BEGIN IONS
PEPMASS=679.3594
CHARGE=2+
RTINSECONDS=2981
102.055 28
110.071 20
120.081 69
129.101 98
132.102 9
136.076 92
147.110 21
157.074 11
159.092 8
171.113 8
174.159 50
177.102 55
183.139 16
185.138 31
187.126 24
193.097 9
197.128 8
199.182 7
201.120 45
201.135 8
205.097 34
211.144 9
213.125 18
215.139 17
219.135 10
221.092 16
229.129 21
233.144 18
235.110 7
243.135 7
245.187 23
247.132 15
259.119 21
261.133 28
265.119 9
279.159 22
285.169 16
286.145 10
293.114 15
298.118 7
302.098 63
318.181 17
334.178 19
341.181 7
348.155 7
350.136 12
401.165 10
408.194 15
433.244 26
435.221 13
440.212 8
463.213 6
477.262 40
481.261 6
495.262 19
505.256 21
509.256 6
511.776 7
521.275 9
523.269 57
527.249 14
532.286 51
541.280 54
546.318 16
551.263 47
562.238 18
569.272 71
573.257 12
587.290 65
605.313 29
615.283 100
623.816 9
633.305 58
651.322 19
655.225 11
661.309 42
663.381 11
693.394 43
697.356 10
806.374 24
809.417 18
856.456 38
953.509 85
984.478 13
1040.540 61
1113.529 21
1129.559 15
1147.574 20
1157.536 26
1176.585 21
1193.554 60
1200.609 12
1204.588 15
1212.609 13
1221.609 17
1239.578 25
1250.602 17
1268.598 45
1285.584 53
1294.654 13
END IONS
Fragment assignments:
433.244: y4
693.394: y6
856.456: y7
953.509: y8
477.262: y8²⁺
1040.540: y9
205.097: b2
318.181: b3
129.101: y1-H2O
177.102: a2
348.155: internal-SPY
408.194: internal-PYF
521.275: internal-PYFI
120.081: Imm-F
136.076: Imm-Y
First choice: GFISPYFITNAK
Confidence: high
PTMs: none
Precursor mass error: -2.6 ppm
Intensity explained: 27%
Bonds covered: 6 of 11
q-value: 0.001
Observed mass: 1356.704 Da
Order not shown by the fragments: G1-F2, F7-I8, T9-K12

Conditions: Proteolysis: trypsin.